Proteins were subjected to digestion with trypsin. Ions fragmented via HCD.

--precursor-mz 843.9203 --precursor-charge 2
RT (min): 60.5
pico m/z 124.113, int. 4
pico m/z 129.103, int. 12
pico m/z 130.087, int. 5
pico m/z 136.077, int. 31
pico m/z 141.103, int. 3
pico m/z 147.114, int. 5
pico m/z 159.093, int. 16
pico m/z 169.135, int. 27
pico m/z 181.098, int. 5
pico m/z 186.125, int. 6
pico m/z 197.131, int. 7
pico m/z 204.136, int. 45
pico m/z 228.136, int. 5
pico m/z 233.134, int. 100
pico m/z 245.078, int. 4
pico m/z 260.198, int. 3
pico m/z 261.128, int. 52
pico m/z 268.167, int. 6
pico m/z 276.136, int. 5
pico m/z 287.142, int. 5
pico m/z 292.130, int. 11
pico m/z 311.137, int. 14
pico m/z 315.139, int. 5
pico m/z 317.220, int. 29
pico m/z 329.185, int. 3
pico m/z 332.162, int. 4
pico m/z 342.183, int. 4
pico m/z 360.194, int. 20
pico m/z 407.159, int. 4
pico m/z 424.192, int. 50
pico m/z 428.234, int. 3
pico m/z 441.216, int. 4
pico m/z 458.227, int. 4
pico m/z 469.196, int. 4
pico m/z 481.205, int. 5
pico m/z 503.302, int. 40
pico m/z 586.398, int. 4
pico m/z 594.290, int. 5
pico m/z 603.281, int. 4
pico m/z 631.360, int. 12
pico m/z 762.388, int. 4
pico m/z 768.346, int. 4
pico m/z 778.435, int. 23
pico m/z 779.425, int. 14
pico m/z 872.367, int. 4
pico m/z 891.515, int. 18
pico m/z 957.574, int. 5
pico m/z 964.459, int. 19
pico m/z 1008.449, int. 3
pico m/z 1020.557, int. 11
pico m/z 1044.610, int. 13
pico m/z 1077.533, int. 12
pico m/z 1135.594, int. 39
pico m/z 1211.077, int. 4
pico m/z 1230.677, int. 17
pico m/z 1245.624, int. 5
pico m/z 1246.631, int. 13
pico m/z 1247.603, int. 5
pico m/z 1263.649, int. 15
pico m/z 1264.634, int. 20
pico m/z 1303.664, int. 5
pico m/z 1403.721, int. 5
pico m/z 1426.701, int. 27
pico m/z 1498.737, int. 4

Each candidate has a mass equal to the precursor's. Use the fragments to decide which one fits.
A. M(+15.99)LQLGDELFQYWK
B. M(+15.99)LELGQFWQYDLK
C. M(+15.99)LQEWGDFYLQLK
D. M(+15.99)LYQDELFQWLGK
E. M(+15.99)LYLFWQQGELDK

(D)
Totals of matched b and y ions: 3 for A, 4 for B, 4 for C, 13 for D and 5 for E.

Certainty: 0.99
Interpreted peaks: {"147.114": "y1", "204.136": "y2", "317.220": "y3", "503.302": "y4", "631.360": "y5", "778.435": "y6", "891.515": "y7", "1020.557": "y8", "1135.594": "y9", "1263.649": "y10", "1426.701": "y11", "261.128": "b2", "424.192": "b3", "129.103": "y1-H2O", "130.087": "y1-NH3", "186.125": "y2-H2O", "1245.624": "y10-H2O", "1246.631": "y10-NH3", "197.131": "b2-CH4SO", "360.194": "b3-CH4SO", "603.281": "b5-CH4SO", "233.134": "a2", "245.078": "DE internal", "276.136": "FQ internal", "292.130": "YQ internal", "407.159": "YQD internal", "428.234": "QWL internal", "136.077": "immonium Y", "159.093": "immonium W"}